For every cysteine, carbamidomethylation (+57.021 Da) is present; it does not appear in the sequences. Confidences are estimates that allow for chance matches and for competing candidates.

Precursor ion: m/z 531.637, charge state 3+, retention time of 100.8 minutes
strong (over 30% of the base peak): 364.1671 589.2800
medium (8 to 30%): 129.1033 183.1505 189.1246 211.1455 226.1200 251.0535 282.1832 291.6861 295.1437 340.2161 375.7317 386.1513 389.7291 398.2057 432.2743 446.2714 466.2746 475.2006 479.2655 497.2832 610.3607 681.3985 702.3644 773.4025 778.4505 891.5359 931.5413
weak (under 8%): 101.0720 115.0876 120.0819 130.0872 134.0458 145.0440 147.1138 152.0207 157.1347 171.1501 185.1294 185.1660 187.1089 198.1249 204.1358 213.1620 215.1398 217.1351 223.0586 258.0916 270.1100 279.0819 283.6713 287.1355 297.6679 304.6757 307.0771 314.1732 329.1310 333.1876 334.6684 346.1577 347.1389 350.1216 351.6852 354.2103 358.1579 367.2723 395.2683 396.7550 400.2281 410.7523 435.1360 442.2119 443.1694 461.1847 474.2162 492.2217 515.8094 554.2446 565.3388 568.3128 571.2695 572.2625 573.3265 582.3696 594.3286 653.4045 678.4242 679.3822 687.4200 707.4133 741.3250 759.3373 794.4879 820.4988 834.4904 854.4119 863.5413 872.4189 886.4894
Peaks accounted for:
101.0720: Q immonium
129.1033: y1-H2O
130.0872: y1-NH3
147.1138: y1
157.1347: LA-CO internal
183.1505: IP-CO internal
185.1294: LA internal
185.1660: VI-CO internal
187.1089: y2-NH3
198.1249: PQ-CO internal
204.1358: y2
211.1455: IP internal
213.1620: VI internal
226.1200: PQ internal
270.1100: b3
282.1832: PLA internal
295.1437: y5²⁺
346.1577: y3-H2O
347.1389: y3-NH3
351.6852: y6²⁺
354.2103: b7²⁺
364.1671: y3
386.1513: PQC internal
395.2683: IPLA internal
398.2057: b4
410.7523: b8²⁺
446.2714: b9²⁺
474.2162: y4-H2O
475.2006: y4-NH3
479.2655: b5-H2O
492.2217: y4
589.2800: y5
610.3607: b6
702.3644: y6
707.4133: b7
773.4025: y7
820.4988: b8
863.5413: a9
886.4894: y8
891.5359: b9
Putative peptide: PGDKVIPLAIPQCGK (confidence 99%)
Modified residues: only the fixed ones

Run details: Organism(s): Homo sapiens. Recorded for this sample: method: Q Exactive, LC-MS/MS. The digest was prepared with trypsin. The experiment used HCD for fragmentation.